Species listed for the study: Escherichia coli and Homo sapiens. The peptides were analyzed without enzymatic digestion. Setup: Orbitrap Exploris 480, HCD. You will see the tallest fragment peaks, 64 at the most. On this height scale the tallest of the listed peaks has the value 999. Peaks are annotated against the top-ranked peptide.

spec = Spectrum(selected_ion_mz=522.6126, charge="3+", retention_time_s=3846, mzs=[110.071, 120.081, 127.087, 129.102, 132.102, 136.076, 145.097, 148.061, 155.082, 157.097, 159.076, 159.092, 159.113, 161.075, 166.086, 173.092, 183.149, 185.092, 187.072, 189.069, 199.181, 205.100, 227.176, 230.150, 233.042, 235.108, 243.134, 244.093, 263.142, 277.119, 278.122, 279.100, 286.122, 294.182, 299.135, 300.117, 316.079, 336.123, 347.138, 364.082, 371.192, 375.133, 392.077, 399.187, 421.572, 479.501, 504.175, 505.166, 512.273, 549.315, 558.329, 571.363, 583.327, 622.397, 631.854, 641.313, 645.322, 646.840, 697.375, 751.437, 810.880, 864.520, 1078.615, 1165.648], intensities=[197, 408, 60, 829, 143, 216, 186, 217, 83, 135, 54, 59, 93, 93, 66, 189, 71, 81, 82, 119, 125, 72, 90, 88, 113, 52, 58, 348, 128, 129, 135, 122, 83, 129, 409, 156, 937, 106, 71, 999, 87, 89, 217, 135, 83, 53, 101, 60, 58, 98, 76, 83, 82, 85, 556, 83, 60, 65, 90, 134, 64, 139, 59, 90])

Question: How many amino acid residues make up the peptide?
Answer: Number of residues: 14.

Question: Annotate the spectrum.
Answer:
mz,ion
166.086,y1
294.182,y2
622.397,y5
751.437,y6
864.520,y7
1078.615,y9
1165.648,y10
583.327,y10 2+
631.854,y11 2+
421.572,y11 3+
697.375,y12 2+
173.092,b2
155.082,b2-H2O
286.122,b3-H2O
145.097,a2
300.117,int(PSD)
399.187,int(PSDV)
512.273,int(PSDVL)
641.313,int(PSDVLE)
120.081,imm. F

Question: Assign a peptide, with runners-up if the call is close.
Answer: ATMPSDVLEVTKKF (prob. 99%)